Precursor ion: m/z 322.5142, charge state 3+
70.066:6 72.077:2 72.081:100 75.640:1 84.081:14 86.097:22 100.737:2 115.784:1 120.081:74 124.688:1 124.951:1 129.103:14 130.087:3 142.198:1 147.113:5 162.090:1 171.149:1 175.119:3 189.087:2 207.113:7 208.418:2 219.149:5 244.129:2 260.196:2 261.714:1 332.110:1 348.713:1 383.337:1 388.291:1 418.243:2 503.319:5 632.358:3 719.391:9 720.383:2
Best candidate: VFSEDKLK - almost certain, 99%
Calculated mass: 964.5229 Da
Intensity explained: 87%
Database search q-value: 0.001
From protein: Transgelin (LOC100229272, A0A674H2J6)
Species: Taeniopygia guttata
Measured neutral mass: 964.521 Da
Explained peaks: {"72.08": "imm(V)", "84.08": "imm(K-NH3)", "86.10": "imm(L/I)", "120.08": "imm(F)", "129.10": "y1-H2O", "130.09": "y1-NH3", "147.11": "y1", "219.15": "a2", "244.13": "DK internal", "260.20": "y2", "332.11": "SED internal", "388.29": "y3", "503.32": "y4", "632.36": "y5", "719.39": "y6"}

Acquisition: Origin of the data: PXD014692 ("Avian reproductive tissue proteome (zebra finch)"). Sampled organism(s): Taeniopygia guttata. Conditions of this sample: run type: fraction series; extract: RIPA buffer protein extract, SDS-PAGE in-gel tryptic digest. Digested with trypsin. Measured on Q Exactive (HCD).